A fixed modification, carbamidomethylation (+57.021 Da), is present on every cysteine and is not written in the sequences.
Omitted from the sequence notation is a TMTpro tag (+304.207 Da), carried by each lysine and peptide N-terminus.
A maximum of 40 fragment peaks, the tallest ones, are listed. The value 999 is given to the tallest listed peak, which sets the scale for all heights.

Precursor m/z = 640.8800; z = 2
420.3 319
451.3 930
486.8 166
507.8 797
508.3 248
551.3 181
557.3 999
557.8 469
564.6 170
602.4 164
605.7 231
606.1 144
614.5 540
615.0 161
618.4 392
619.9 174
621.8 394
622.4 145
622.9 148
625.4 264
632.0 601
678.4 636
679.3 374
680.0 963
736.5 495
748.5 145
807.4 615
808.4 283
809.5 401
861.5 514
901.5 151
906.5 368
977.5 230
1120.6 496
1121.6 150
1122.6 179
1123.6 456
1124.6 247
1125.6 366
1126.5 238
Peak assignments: y6 at 748.5, y7 +I at 861.5, b1 +D at 420.3, b4 +IYL at 809.5, b5 +P at 906.5, b3-H2O at 678.4, parent-H2O^2 at 632.0
Assignment: DIYLPLSR, probability 0.90
Calculated monoisotopic mass: 1279.7461 Da | Bond coverage: 4 of 7 | Protein match: Pantothenate kinase (coaA, A0A291QDS0) | Protein's organism: Streptomyces formicae | Residues whose order the peaks leave open: Y3-L4, L6-R8

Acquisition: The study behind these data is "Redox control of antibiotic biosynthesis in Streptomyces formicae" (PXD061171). Species: Streptomyces formicae. Conditions of this sample: material: whole-cell biomass; medium: SFM agar; time: 5 days growth. Cleaved with trypsin. The spectra come from Orbitrap Eclipse, and fragmentation was by CID. Fragments were measured at unit resolution, so match them within 0.5 m/z.